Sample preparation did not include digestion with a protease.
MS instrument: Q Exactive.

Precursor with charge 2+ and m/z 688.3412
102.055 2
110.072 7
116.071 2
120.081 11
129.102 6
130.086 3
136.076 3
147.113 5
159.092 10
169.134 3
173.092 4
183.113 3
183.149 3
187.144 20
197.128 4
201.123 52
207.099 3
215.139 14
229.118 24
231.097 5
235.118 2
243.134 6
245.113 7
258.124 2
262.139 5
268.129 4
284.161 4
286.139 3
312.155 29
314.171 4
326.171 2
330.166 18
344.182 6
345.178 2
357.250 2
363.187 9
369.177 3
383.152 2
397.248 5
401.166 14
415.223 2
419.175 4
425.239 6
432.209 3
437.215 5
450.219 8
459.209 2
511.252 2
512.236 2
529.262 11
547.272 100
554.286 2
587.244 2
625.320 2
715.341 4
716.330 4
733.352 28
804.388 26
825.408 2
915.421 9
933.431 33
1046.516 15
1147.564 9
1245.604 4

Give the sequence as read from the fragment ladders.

The precursor appears at m/z 688.3412 with charge 2+; its neutral mass is 1374.668 Da.

y-ion series, C-terminus onward, starting at 19.018 (water plus a proton):
y1 147.113: +128.095 = K
y2 262.139: +115.026 = D
y3 363.187: +101.048 = T
y4 450.219: +87.032 = S
y5 547.272: +97.053 = P
y6 733.352: +186.080 = W
y7 804.388: +71.036 = A
y8 933.431: +129.043 = E
y9 1046.516: +113.085 = L/I
y10 1147.564: +101.048 = T
What is left from the last y ion to MH+: 228.11 = tentatively D + L/I, or E + V, or M + P, order unknown

b-ion series, N-terminus onward, starting at 1.007 (a proton):
b2 229.118: +228.111 = tentatively D + L/I, or E + V, or M + P, order unknown
b3 330.166: +101.048 = T

Result: <228.111>TLEAWPSTDK, incomplete where a mass is shown. Leu and Ile weigh the same, so both are written L.

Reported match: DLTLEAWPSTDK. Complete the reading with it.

- DL: calculated 228.111, observed 228.111
Total: 1374.667 Da calculated, 1374.668 Da from the precursor.

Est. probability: 0.99
Fragment annotation:
547.272 → y5
201.123 → a2
933.431 → y8
312.155 → b3-H2O
733.352 → y6
804.388 → y7
229.118 → b2
187.144 → internal LT-CO
330.166 → b3
1046.516 → y9
215.139 → internal LT
401.166 → internal PSTD
529.262 → y5-H2O
159.092 → imm W
363.187 → y3
1147.564 → y10
915.421 → y8-H2O
450.219 → y4
245.113 → y2-NH3
425.239 → b4-H2O
344.182 → internal TLE
129.102 → y1-H2O
243.134 → internal LE
262.139 → y2
147.113 → y1
197.128 → internal LT-H2O
715.341 → y6-H2O
268.129 → internal PST-H2O
314.171 → internal LEA
716.330 → y6-NH3
286.139 → internal PST
432.209 → y4-H2O
130.086 → y1-NH3
625.320 → b6-H2O
554.286 → b5-H2O
326.171 → internal TLE-H2O
258.124 → internal AW
102.055 → imm E
345.178 → y3-H2O